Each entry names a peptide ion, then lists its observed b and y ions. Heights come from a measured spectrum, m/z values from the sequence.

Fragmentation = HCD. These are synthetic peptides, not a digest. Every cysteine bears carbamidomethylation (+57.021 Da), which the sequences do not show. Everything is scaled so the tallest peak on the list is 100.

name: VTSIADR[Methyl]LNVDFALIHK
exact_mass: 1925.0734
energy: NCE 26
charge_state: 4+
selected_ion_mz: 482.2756
mz: [147.113, 201.123, 255.674, 284.172, 291.192, 364.726, 397.256, 422.240, 471.774, 472.277, 492.777, 509.288, 510.340, 546.982, 575.993, 581.377, 599.825, 609.676, 670.396, 727.909, 728.445, 763.428, 819.970, 843.472, 863.486, 942.541, 984.547, 1198.643]
intensity: [3, 32, 1, 12, 2, 7, 7, 4, 3, 1, 3, 8, 12, 10, 27, 12, 4, 17, 5, 10, 17, 100, 26, 14, 7, 3, 1, 1]
label: ["y1", "b2", "y4²⁺", "y2", "y5²⁺", "y6²⁺", "y3", "y7²⁺", "y8²⁺", "b5", "b9²⁺", "y13³⁺", "y4", "y14³⁺", "y15³⁺", "y5", "b11²⁺", "y16³⁺", "y11²⁺", "y12²⁺", "y6", "y13²⁺", "y14²⁺", "y7", "y15²⁺", "y8", "b9", "b11"]

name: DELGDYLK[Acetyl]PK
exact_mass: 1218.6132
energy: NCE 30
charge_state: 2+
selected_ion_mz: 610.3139
mz: [147.113, 244.166, 245.077, 358.161, 414.271, 415.182, 488.279, 527.355, 530.209, 690.419, 693.273, 805.445, 862.467, 975.551]
intensity: [4, 42, 100, 9, 24, 3, 10, 14, 2, 22, 2, 20, 97, 37]
label: ["y1", "y2", "b2", "b3", "y3", "b4", "y8²⁺", "y4", "b5", "y5", "b6", "y6", "y7", "y8"]

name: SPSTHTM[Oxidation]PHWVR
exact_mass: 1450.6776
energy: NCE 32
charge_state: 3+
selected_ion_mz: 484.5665
mz: [175.119, 185.092, 272.124, 274.187, 299.166, 347.693, 421.211, 460.267, 471.734, 510.231, 540.264, 590.788, 597.326, 611.278, 634.304, 639.290, 682.830, 694.378, 841.414, 942.461]
intensity: [30, 45, 6, 17, 8, 24, 5, 57, 14, 6, 55, 26, 21, 2, 67, 5, 14, 100, 15, 25]
label: ["y1", "b2", "b3", "y2", "y4²⁺", "y5²⁺", "y6²⁺", "y3", "y7²⁺", "b5", "y8²⁺", "y9²⁺", "y4", "b6", "y10²⁺", "b11²⁺", "y11²⁺", "y5", "y6", "y7"]

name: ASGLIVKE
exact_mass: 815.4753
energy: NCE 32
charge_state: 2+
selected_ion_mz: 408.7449
mz: [148.060, 159.076, 216.098, 244.658, 276.155, 329.182, 375.224, 488.308, 601.392, 658.413, 745.445]
intensity: [10, 28, 6, 2, 100, 9, 50, 30, 6, 25, 16]
label: ["y1", "b2", "b3", "y4²⁺", "y2", "b4", "y3", "y4", "y5", "y6", "y7"]

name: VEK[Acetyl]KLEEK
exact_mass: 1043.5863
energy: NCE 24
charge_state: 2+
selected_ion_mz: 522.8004
mz: [147.113, 229.118, 276.155, 399.224, 405.198, 408.745, 449.748, 473.266, 518.282, 527.319, 640.403, 646.377, 769.445, 816.483, 898.488, 945.525]
intensity: [20, 38, 53, 25, 10, 100, 1, 60, 22, 5, 10, 29, 50, 64, 17, 15]
label: ["y1", "b2", "y2", "b3", "y3", "y6²⁺", "b7²⁺", "y7²⁺", "y4", "b4", "b5", "y5", "b6", "y6", "b7", "y7"]

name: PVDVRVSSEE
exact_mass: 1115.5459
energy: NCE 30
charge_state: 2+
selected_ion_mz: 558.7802
mz: [148.060, 197.128, 277.103, 312.155, 377.216, 420.732, 451.167, 485.254, 567.325, 706.337, 753.425, 805.405, 840.457, 920.432, 969.500, 1019.500]
intensity: [21, 26, 2, 14, 3, 3, 2, 16, 7, 9, 7, 25, 7, 100, 15, 34]
label: ["y1", "b2", "y2", "b3", "b7²⁺", "b8²⁺", "y4", "b9²⁺", "b5", "y6", "b7", "y7", "b8", "y8", "b9", "y9"]

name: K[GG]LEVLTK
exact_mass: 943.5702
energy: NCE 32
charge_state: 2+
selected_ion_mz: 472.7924
mz: [147.113, 248.160, 356.229, 361.245, 460.313, 485.272, 584.340, 589.356, 697.424, 702.440, 798.472]
intensity: [41, 64, 12, 36, 30, 15, 17, 100, 15, 63, 5]
label: ["y1", "y2", "b2", "y3", "y4", "b3", "b4", "y5", "b5", "y6", "b6"]

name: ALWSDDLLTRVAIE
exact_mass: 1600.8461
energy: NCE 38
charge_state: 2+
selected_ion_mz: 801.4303
mz: [148.060, 185.128, 261.145, 371.208, 431.250, 458.240, 586.309, 587.351, 688.294, 688.399, 801.483, 914.567, 1029.594, 1144.621, 1171.611, 1231.653, 1270.679, 1341.716, 1417.732]
intensity: [20, 36, 32, 9, 2, 9, 3, 21, 2, 52, 52, 59, 43, 47, 15, 100, 12, 17, 22]
label: ["y1", "b2", "y2", "b3", "y4", "b4", "b10²⁺", "y5", "b6", "y6", "y7", "y8", "y9", "y10", "b10", "y11", "b11", "b12", "y12"]

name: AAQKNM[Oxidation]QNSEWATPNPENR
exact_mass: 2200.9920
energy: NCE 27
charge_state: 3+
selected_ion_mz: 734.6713
mz: [143.081, 175.119, 271.140, 289.162, 363.680, 414.204, 451.711, 495.227, 513.278, 515.257, 559.748, 629.300, 652.788, 660.313, 688.307, 726.353, 738.830, 788.372, 827.401, 898.438, 902.415, 966.437, 989.447, 1030.466, 1084.517, 1118.490, 1213.560, 1300.592, 1304.569, 1375.606, 1476.654]
intensity: [4, 1, 3, 5, 16, 8, 3, 5, 2, 20, 8, 7, 9, 3, 10, 100, 6, 5, 36, 35, 4, 2, 3, 1, 18, 16, 3, 2, 2, 1, 2]
label: ["b2", "y1", "b3", "y2", "y6²⁺", "y7²⁺", "b8²⁺", "b9²⁺", "b5", "y4", "b10²⁺", "y5", "b11²⁺", "b6", "b12²⁺", "y6", "b13²⁺", "b7", "y7", "y8", "b8", "y16²⁺", "b9", "y17²⁺", "y9", "b10", "y10", "y11", "b11", "b12", "b13"]

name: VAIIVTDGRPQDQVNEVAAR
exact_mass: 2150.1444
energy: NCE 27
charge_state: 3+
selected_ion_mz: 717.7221
mz: [171.113, 284.197, 397.281, 416.262, 496.349, 613.810, 659.347, 691.860, 720.371, 758.416, 777.885, 828.408, 877.943, 886.474, 934.485, 991.027, 1026.545, 1226.612]
intensity: [13, 30, 15, 2, 4, 3, 3, 1, 22, 1, 17, 80, 100, 4, 57, 15, 4, 2]
label: ["b2", "b3", "b4", "y4", "b5", "y11²⁺", "y6", "y12²⁺", "y13²⁺", "y7", "y14²⁺", "y15²⁺", "y16²⁺", "y8", "y17²⁺", "y18²⁺", "y19²⁺", "y11"]

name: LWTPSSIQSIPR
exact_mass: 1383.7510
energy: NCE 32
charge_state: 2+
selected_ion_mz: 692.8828
mz: [175.119, 272.172, 300.171, 385.256, 401.218, 472.288, 492.777, 543.301, 600.346, 713.430, 800.462, 887.495, 984.547, 1085.595]
intensity: [2, 39, 42, 3, 9, 10, 28, 10, 15, 7, 13, 17, 100, 43]
label: ["y1", "y2", "b2", "y3", "b3", "y4", "y9²⁺", "y10²⁺", "y5", "y6", "y7", "y8", "y9", "y10"]

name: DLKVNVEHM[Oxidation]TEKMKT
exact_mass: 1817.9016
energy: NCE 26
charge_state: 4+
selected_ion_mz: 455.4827
mz: [120.066, 229.118, 248.160, 254.152, 285.666, 335.200, 341.165, 357.213, 379.201, 384.179, 399.721, 417.202, 442.714, 468.251, 488.239, 507.296, 511.244, 530.937, 567.288, 568.632, 570.325, 575.765, 592.292, 625.299, 636.339, 669.393, 682.321, 731.855, 737.386, 786.381, 798.436, 884.422]
intensity: [12, 14, 5, 1, 2, 1, 11, 2, 4, 2, 2, 9, 7, 2, 21, 5, 65, 100, 22, 15, 37, 31, 2, 10, 2, 15, 9, 5, 5, 1, 2, 1]
label: ["y1", "b2", "y2", "y4²⁺", "b5²⁺", "b6²⁺", "y8³⁺", "b3", "y3", "y9³⁺", "b7²⁺", "y10³⁺", "y7²⁺", "b8²⁺", "y12³⁺", "y4", "y8²⁺", "y13³⁺", "b14³⁺", "y14³⁺", "b5", "y9²⁺", "b10²⁺", "y10²⁺", "y5", "b6", "y11²⁺", "y12²⁺", "y6", "b13²⁺", "b7", "y7"]

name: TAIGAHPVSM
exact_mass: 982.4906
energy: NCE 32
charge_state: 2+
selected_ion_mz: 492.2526
mz: [150.058, 173.092, 237.090, 286.176, 336.159, 343.198, 406.210, 414.235, 433.212, 551.294, 570.270, 641.308, 648.346, 698.329, 747.415, 811.413, 834.447, 882.450]
intensity: [27, 100, 34, 5, 2, 1, 5, 2, 56, 13, 15, 6, 5, 94, 9, 88, 4, 14]
label: ["y1", "b2", "y2", "b3", "y3", "b4", "y8²⁺", "b5", "y4", "b6", "y5", "y6", "b7", "y7", "b8", "y8", "b9", "y9"]